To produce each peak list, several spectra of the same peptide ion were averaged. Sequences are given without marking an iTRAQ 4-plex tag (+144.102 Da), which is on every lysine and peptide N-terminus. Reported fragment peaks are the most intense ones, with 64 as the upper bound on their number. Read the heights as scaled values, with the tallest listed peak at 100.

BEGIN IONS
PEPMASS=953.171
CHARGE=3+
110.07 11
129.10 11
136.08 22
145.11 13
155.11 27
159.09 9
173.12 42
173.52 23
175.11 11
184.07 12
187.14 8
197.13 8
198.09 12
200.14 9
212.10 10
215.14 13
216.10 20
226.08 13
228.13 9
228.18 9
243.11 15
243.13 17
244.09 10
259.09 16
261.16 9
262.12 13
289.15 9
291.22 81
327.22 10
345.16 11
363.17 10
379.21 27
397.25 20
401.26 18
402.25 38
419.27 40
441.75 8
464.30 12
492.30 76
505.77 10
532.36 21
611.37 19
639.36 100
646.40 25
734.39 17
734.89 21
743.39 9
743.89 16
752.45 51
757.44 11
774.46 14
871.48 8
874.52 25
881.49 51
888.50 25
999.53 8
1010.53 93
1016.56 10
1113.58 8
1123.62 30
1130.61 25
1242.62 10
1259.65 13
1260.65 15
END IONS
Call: AYLFIEEIFNTLENQNQNIQK
Confidence in the match: high
Share of listed intensity explained: 77%; Backbone bonds with an ion: 16 of 20; Order not shown by the fragments: A1-Y2, F9-L12
Fragment annotation: {"136.08": "imm(Y)", "145.11": "cleaved tag", "187.14": "internal TL-28", "197.13": "internal TL-18", "198.09": "internal NT-18", "200.14": "internal NI-28", "215.14": "internal TL", "216.10": "internal NT", "226.08": "internal EN-18", "228.13": "internal NI", "243.11": "internal NQ", "243.13": "internal IE", "244.09": "internal EN", "259.09": "internal EE", "261.16": "internal LF", "262.12": "internal FN", "291.22": "y1", "345.16": "internal FNT-18", "363.17": "internal FNT", "379.21": "b2", "401.26": "y2-18", "402.25": "y2-17", "419.27": "y2", "464.30": "a3", "492.30": "b3", "532.36": "y3", "611.37": "a4", "639.36": "b4", "646.40": "y4", "752.45": "b5", "757.44": "y5-17", "774.46": "y5", "871.48": "y6-17", "881.49": "b6", "888.50": "y6", "999.53": "y7-17", "1010.53": "b7", "1016.56": "y7", "1113.58": "y8-17", "1123.62": "b8", "1130.61": "y8", "1242.62": "y9-17", "1259.65": "y9", "1260.65": "y9 M+1"}

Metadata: Sample: Plasmodium falciparum. Precursor fragmentation: HCD.